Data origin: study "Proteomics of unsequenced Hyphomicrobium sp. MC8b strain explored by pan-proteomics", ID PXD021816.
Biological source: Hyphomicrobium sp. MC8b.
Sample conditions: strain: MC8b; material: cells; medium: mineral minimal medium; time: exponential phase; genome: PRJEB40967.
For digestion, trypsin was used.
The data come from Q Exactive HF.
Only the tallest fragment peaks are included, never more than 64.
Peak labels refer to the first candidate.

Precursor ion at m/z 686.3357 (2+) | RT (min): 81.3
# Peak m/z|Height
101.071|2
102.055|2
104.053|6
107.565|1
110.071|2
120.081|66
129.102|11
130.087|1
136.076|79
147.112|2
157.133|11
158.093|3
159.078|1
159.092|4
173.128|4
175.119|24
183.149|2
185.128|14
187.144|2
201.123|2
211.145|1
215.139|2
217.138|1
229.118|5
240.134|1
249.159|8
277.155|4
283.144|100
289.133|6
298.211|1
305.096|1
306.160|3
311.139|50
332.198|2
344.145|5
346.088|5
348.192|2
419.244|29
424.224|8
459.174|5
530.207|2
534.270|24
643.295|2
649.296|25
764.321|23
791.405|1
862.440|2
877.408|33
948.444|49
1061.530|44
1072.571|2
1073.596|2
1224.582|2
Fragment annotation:
104.053 → imm(M)
120.081 → imm(F)
136.076 → imm(Y)
157.133 → internal LA-CO
158.093 → y1-NH3
175.119 → y1
185.128 → internal LA
201.123 → internal LD-CO
229.118 → internal LD
249.159 → internal YL-CO
277.155 → internal YL
283.144 → a2
289.133 → y2-NH3
298.211 → internal LAL
306.160 → y2
311.139 → b2
344.145 → internal LDD
346.088 → internal DDD
348.192 → internal YLA
419.244 → y3
424.224 → b3
459.174 → internal LDDD
534.270 → y4
649.296 → y5
764.321 → y6
877.408 → y7
948.444 → y8
1061.530 → y9
1224.582 → y10
Ranking:
#1 FYLALDDDLMR (very high, 99%)
PTMs: none; Elemental formula: C62H94N14O19S; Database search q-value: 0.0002; Observed mass: 1370.657 Da; Order not shown by the fragments: none